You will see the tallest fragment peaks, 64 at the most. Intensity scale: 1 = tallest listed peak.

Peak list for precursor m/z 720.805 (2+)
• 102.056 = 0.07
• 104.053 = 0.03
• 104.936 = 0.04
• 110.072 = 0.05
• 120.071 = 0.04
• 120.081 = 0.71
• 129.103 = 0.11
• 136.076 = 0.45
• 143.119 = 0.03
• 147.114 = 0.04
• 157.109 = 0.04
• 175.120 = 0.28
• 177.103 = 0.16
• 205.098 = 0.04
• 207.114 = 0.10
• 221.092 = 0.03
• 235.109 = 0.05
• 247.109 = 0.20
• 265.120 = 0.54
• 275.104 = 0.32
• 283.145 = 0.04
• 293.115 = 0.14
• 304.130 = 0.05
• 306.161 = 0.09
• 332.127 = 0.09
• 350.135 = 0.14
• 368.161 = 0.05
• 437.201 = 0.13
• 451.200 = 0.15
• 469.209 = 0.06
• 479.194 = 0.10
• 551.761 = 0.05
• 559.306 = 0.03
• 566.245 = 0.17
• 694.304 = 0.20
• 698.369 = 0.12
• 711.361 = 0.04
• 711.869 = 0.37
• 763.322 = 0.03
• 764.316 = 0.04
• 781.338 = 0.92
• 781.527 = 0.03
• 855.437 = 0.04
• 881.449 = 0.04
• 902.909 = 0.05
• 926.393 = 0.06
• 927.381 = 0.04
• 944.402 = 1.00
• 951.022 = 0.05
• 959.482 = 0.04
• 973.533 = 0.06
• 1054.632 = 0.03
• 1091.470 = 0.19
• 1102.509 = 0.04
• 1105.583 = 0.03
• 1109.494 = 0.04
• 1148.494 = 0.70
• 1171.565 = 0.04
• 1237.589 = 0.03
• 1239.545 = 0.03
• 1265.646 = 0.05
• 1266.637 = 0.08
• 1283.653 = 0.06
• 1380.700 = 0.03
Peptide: EYGFYSQEMMR
Confidence in the match: 0.99
Other contenders: -
Theoretical neutral mass: 1439.5850 Da; Intensity explained: 74%; Protein: Ribonucleoside-diphosphate reductase (DEACI_0682, A0A8S0VVS0); Position in protein: 842-852; Species: Acididesulfobacillus acetoxydans; Measured neutral mass: 1439.595 Da
Identified fragments: a1+ 102.06; immonium M 104.05; immonium F 120.08; immonium Y 136.08; y1-H2O+ 157.11; y1+ 175.12; internal GF-CO 177.10; internal GF 205.10; internal YG 221.09; a2+ 265.12; b2-H2O+ 275.10; b2+ 293.12; y2+ 306.16; b3-H2O+ 332.13; b3+ 350.14; internal YGF 368.16; y3+ 437.20; b4-H2O+ 479.19; y4+ 566.25; y5+ 694.30; y6-H2O+ 763.32; y6-NH3+ 764.32; y6+ 781.34; y7-H2O+ 926.39; y7-NH3+ 927.38; y7+ 944.40; y8+ 1091.47; y9+ 1148.49
Further peaks fit a co-eluting peptide: RLGMTPFLGYER [z=2] - b5+ 559.31; b9+ 973.53; b11+ 1265.65; y11+ 1283.65

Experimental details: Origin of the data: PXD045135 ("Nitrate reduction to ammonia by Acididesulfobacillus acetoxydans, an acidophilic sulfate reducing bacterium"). This one is from Acididesulfobacillus acetoxydans. Sample conditions: strain: DSM 29876; material: cells; medium: anoxic basal medium with glycerol and yeast extract; time: mid-exponential phase; treatment: nitrate as electron acceptor (20 mM nitrate). Enzymatic digestion was performed using trypsin. How were the spectra acquired? On Orbitrap Exploris 480, using HCD.